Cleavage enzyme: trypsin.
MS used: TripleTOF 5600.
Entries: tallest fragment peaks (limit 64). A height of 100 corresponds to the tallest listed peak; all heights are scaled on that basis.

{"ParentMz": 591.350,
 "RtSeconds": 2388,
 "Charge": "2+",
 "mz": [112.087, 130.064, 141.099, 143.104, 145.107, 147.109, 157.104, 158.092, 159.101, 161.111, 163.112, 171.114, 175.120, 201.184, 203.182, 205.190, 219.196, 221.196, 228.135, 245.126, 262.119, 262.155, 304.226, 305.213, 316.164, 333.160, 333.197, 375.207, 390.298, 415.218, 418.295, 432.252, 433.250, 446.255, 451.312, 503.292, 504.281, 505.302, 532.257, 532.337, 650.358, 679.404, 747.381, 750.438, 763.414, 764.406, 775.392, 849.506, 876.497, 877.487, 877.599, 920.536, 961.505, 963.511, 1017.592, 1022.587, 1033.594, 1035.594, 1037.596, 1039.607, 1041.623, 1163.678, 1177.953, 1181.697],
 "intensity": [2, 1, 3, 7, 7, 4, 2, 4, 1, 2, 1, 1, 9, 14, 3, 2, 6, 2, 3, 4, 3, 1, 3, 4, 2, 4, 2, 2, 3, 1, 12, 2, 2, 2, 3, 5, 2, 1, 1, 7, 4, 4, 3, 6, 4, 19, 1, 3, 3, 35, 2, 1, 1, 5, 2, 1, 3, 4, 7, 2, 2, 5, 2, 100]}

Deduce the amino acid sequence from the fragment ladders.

Neutral mass 1180.685 Da (precursor m/z 591.350, 2+).

y ions: C-terminus first, starting mass water plus a proton (19.018):
y1 175.120: +156.102 = R
y2 262.155: +87.035 = S
y4 432.252: +170.097 = possibly A + V, or G + L/I (order not shown)
y5 503.292: +71.040 = A
y6 650.358: +147.066 = F
y7 764.406: +114.048 = N
End of the y ladder to MH+: 417.29 = L/I with the terminal +304.21

b ladder (N-terminus first), start = proton (1.007):
b1 418.295: +417.288 = L/I with the terminal +304.21
b2 532.337: +114.042 = N
b3 679.404: +147.067 = F
b4 750.438: +71.034 = A
b5 849.506: +99.068 = V
b6 920.536: +71.030 = A
The last b ion falls 243.15 short of MH+ minus water, which corresponds to possibly R + S (order not shown)

The sequence assigned to this spectrum is [+304.2054]-LNFAVASR, and its computed mass is 1180.687 Da. Caveat: nothing in these steps tells L from I.

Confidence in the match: confident
Ions assigned:
m/z 175.12: y1
m/z 262.16: y2
m/z 432.25: y4
m/z 503.29: y5
m/z 650.36: y6
m/z 764.41: y7
m/z 418.30: b1
m/z 532.34: b2
m/z 679.40: b3
m/z 750.44: b4
m/z 849.51: b5
m/z 920.54: b6
m/z 158.09: y1-17
m/z 245.13: y2-17
m/z 316.16: y3-17
m/z 747.38: y7-17
m/z 390.30: a1
m/z 112.09: imm. R-17
m/z 305.21: intact tag